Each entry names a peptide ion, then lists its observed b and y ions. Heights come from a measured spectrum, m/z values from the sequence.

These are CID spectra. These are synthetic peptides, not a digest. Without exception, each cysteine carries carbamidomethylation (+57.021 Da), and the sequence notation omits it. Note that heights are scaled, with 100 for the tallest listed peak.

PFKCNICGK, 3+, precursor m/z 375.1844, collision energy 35
147.11 2 y1
204.13 4 y2
239.13 1 y4++
245.13 4 b2
267.13 2 b4++
324.15 2 b5++
364.16 39 y3
440.21 27 y7++
477.25 10 y4
489.22 4 b8++
513.75 100 y8++
533.25 3 b4
591.29 4 y5
647.30 2 b5
751.32 12 y6
760.38 1 b6

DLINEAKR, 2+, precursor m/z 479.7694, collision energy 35
175.12 8 y1
229.12 36 b2
303.21 6 y2
309.17 7 y5++
342.20 9 b3
365.71 66 y6++
374.25 18 y3
422.26 74 y7++
456.25 3 b4
503.29 17 y4
585.29 5 b5
617.34 100 y5
656.33 3 b6
730.42 43 y6

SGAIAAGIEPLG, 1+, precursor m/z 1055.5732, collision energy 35
329.18 1 b4
400.22 2 b5
415.22 3 y4
471.26 5 b6
528.30 10 y5
585.32 3 y6
641.36 29 b8
656.36 15 y7
727.40 9 y8
770.40 100 b9
840.48 2 y9
867.46 6 b10
911.52 1 y10
980.54 32 b11

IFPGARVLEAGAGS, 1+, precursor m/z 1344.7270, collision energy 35
642.37 11 b6
703.36 1 y8
741.44 7 b7
854.52 9 b8
859.46 3 y9
930.50 5 y10
983.57 100 b9
987.52 1 y11
1054.60 10 b10
1084.57 32 y12
1111.63 9 b11
1182.66 9 b12
1231.64 7 y13
1239.68 39 b13

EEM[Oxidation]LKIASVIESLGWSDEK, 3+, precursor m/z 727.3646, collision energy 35
259.09 2 b2
276.16 9 y2
391.18 28 y3
459.73 4 b8++
461.22 5 y8++
478.21 37 y4
509.27 9 b9++
519.21 2 b4
525.74 3 y9++
565.81 13 b10++
582.28 9 y10++
630.33 21 b11++
631.82 5 y11++
647.31 6 b5
664.29 79 y5
673.85 24 b12++
675.33 8 y12++
710.85 12 y13++
721.32 100 y6
758.90 21 b14++
760.39 14 b6
831.43 6 b7
834.40 17 y7
851.94 25 b15++
887.98 11 y16++
895.46 37 b16++
918.46 3 b8
921.43 26 y8
952.97 9 b17++
961.50 4 y17++
1017.53 27 b9
1050.47 17 y9
1130.61 4 b10
1163.56 5 y10
1259.66 2 b11

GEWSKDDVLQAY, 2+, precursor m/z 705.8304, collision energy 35
253.12 10 y2
373.15 2 b3
381.18 10 y3
459.20 2 b8++
460.18 4 b4
494.26 17 y4
515.75 10 b9++
579.77 21 b10++
588.28 6 b5
593.33 8 y5
612.80 38 y10++
615.29 100 b11++
677.32 8 y11++
818.33 4 b7
823.38 3 y7
917.40 35 b8
951.48 3 y8
1030.48 31 b9
1038.51 6 y9
1158.54 38 b10
1224.59 1 y10
1229.58 4 b11

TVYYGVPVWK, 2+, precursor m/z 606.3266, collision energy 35
201.12 11 b2
333.19 6 y2
364.19 10 b3
432.26 2 y3
506.27 73 y8++
527.25 26 b4
529.31 100 y4
555.80 2 y9++
584.27 21 b5
628.38 15 y5
683.34 45 b6
685.40 95 y6
780.39 1 b7
848.47 57 y7
879.46 5 b8
1011.53 72 y8
1065.54 7 b9

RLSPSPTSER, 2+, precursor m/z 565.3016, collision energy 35
175.12 41 y1
270.19 11 b2
304.16 7 y2
338.67 7 y6++
357.22 19 b3
387.19 7 y7++
391.19 4 y3
492.24 7 y4
541.31 93 b5
589.29 15 y5
676.33 7 y6
739.41 33 b7
773.38 48 y7
826.44 22 b8
860.41 56 y8
955.48 100 b9
973.49 67 y9

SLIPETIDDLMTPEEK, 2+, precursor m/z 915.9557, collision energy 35
314.21 1 b3
502.25 13 y4
603.30 7 y5
734.34 3 y6
754.43 2 b7
759.36 100 y13++
815.90 11 y14++
847.42 2 y7
869.46 2 b8
872.44 3 y15++
962.45 2 y8
1077.48 5 y9
1097.57 1 b10
1190.56 2 y10
1228.61 4 b11
1291.61 2 y11
1329.66 9 b12
1517.70 13 y13

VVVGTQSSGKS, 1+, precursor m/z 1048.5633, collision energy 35
355.23 4 b4
465.23 21 y5
584.34 16 b6
671.37 20 b7
694.34 15 y7
751.36 65 y8
758.40 5 b8
815.43 32 b9
850.43 100 y9
943.52 63 b10
949.49 10 y10